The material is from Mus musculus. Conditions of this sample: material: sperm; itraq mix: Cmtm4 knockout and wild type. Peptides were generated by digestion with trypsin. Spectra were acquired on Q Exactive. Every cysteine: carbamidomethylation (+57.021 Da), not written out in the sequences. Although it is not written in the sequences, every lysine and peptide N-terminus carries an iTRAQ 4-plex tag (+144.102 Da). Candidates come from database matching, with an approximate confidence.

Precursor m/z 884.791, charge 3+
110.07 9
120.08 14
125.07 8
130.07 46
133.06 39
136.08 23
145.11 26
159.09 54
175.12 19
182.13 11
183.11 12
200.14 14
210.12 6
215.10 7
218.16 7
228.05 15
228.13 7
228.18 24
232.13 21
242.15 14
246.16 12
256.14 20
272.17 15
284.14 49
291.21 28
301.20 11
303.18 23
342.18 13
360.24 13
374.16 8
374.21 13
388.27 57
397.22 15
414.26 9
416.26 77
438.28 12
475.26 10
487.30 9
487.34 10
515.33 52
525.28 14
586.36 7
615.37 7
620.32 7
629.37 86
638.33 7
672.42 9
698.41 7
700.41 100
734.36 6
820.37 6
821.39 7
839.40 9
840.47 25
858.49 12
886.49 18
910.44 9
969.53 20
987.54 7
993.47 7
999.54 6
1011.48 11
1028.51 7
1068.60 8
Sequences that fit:
  TGIVNAWTASNYDSKPWIQVN: high, 99%
Molecular formula: C115[13C]6H182N30[15N]2O35; Calculated monoisotopic mass: 2651.3587 Da; Matched intensity: 68%; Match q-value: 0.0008; Measured neutral mass: 2651.351 Da; Termini: one end was not made by the enzyme; Order taken from the database: A9-Q19
Peak labels:
133.06  y1
136.08  immonium Y
145.11  intact tag
159.09  immonium W
200.14  int(QV-CO)
215.10  y2-NH3
218.16  a1
228.13  int(QV)
232.13  y2
242.15  int(IQ)
246.16  b1
256.14  int(PW-CO)
284.14  int(PW)
303.18  b2
342.18  y3-H2O
360.24  int(SK)
388.27  a3
397.22  int(PWI)
416.26  b3
475.26  int(DSK)
487.34  a4
515.33  b4
525.28  int(PWIQ)
629.37  b5
638.33  int(YDSK)
672.42  a6
700.41  b6
858.49  a7
886.49  b7
969.53  b8-H2O
987.54  b8